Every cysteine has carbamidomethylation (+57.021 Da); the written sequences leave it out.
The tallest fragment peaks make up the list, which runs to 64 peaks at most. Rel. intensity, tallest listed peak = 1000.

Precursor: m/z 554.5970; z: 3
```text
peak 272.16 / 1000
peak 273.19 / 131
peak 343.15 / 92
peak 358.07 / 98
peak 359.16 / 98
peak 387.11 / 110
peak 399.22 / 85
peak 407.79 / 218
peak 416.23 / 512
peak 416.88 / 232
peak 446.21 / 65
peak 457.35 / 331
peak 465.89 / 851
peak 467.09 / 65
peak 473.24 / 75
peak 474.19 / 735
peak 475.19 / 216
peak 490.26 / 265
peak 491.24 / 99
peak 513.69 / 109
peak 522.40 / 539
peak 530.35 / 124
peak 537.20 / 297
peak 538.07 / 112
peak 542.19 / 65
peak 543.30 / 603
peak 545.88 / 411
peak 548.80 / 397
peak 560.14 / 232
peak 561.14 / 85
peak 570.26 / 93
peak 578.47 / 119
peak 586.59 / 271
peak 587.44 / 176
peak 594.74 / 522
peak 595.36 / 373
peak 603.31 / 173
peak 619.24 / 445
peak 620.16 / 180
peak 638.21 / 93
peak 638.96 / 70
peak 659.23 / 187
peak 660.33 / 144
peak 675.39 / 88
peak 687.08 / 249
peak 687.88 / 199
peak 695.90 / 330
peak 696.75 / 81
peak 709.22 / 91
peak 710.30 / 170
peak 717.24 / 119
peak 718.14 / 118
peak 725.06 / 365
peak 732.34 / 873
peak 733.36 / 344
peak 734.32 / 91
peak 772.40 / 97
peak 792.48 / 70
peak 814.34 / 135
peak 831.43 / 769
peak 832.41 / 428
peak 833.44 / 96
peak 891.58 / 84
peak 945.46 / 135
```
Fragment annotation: y2+ +PR at 272.16, y3+ +D at 387.11, y4+ +S at 474.19, y5+ +E at 603.31, y6+ +N at 717.24, y6++ at 359.16, y8++ +VN at 465.89, y9++ +I at 522.40, b4+ at 343.15, b5+ +F at 490.26, b6+ +E at 619.24, b7+ +I at 732.34, b9+ +VN at 945.46, b10++ +N at 530.35, b11++ +E at 594.74, b12++ +S at 638.21, b13++ +D at 695.90, y7-NH3+ at 814.34, y7++ or b8++ at 416.23, b8+ or y7+ at 831.43, precursor-H2O+++ at 548.80, y4+ iso1 at 475.19, b5+ iso1 at 491.24, b6+ iso1 at 620.16, b7+ iso1 at 733.36
Best hit: AGVDFEIVNNESDPR
How sure: 0.99
PTMs: none | Molecular formula: C70H108N20O27 | Precursor error: -0.1 ppm | Explained intensity: 57% | Bonds covered: 9 of 14 | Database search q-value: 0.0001 | Protein's organism: Escherichia coli | Measured neutral mass: 1660.769 Da | Residues whose order the peaks leave open: A1-D4, V8-N9, P14-R15

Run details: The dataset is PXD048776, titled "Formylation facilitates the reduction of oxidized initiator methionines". Species: Escherichia coli. Recorded for this sample: method: C18 nanoLC, Orbitrap Fusion Lumos, positive mode, DDA CID. The peptides come from proteins digested with trypsin. Fragmentation mode: CID. The fragment scans are low resolution (about ±0.5 m/z).